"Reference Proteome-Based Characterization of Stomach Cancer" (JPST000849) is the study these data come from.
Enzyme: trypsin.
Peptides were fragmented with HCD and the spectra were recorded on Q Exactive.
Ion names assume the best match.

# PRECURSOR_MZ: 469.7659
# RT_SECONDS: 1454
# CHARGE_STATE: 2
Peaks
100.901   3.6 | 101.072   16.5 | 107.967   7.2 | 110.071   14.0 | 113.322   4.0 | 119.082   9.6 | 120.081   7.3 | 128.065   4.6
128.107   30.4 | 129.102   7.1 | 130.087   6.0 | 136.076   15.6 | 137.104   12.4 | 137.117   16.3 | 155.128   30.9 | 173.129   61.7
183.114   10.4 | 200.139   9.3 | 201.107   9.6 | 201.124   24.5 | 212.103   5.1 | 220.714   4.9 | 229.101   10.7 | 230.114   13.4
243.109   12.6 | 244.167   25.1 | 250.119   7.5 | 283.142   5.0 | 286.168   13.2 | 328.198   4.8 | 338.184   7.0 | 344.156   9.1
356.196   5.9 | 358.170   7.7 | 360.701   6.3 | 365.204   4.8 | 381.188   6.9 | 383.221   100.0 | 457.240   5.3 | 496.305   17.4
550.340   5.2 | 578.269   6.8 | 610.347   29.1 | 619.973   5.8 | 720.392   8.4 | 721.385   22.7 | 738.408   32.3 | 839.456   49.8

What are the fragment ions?
383.221 y3; 173.129 a2; 839.456 y7; 738.408 y6; 155.128 y1; 610.347 y5; 201.124 b2; 721.385 y6-NH3; 496.305 y4; 101.072 immonium Q; 137.117 y1-H2O; 230.114 int TQ; 286.168 y2; 243.109 int QN; 229.101 int PM; 183.114 b2-H2O; 201.107 int PM-CO; 344.156 int TQN; 356.196 int QNL; 457.240 int TQNL; 212.103 int TQ-H2O

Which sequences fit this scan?
VTQNLPMK[Label:13C(6)15N(2)] - 0.99

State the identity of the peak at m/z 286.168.
m/z 286.168 is y2: the last 2 residues (MK), charge 1+.

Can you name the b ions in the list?
b2.

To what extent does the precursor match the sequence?
Theory gives m/z 469.7646; the error is then +2.8 ppm.